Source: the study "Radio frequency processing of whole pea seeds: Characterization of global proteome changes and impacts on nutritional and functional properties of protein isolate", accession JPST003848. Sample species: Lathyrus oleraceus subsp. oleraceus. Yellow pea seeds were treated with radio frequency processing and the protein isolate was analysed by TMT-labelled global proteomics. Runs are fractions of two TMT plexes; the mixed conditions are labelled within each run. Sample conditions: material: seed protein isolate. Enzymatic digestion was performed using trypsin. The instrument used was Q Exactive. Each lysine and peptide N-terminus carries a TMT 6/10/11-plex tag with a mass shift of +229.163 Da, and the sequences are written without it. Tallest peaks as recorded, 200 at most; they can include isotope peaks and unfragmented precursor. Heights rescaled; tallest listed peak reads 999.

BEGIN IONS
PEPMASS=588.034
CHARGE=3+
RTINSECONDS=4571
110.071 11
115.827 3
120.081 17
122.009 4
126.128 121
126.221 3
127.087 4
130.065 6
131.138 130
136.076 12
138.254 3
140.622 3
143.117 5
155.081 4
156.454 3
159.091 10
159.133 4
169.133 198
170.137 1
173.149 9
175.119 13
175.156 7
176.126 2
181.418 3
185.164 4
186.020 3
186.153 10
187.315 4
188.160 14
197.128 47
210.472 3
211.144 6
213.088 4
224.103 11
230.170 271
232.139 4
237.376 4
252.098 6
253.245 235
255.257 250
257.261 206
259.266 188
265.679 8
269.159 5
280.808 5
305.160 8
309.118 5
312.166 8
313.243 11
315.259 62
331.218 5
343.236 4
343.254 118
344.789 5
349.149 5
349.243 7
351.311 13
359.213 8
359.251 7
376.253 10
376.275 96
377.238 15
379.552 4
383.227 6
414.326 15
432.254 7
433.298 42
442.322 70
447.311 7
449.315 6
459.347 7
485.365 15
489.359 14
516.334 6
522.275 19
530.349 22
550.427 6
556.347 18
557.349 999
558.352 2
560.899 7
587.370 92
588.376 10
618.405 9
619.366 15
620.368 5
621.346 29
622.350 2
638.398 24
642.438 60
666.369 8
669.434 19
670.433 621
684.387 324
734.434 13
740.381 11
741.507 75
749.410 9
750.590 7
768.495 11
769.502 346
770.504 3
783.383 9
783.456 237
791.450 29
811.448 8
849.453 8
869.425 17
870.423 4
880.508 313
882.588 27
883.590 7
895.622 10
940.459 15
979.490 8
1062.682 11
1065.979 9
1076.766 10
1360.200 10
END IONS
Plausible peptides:
#1 LVDLVIPVN[Ammonia-loss]GPGK, 0.75
#2 other, 0.25
Precursor neutral mass: 1761.080 Da
Annotation: reporter (126.13) | int GP-CO (127.09) | reporter (131.14) | int GP (155.08) | int PV-CO (169.13) | int PV-CO+i (170.14) | int PV (197.13) | int IP (211.14) | whole tag (230.17) | int N[Ammonia-loss]GP (252.10) | y3^2 (265.68) | int N[Ammonia-loss]GPG (309.12) | a1 (315.26) | b1 (343.25) | y1-NH3 (359.25) | y1 (376.28) | a2 (414.33) | y2 (433.30) | b2 (442.32) | y3 (530.35) | b3 (557.35) | b3+i (558.35) | a4 (642.44) | b4 (670.43) | y5 (684.39) | a5 (741.51) | b5 (769.50) | b5+i (770.50) | y6 (783.46) | y7 (880.51) | b6 (882.59) | b6+i (883.59)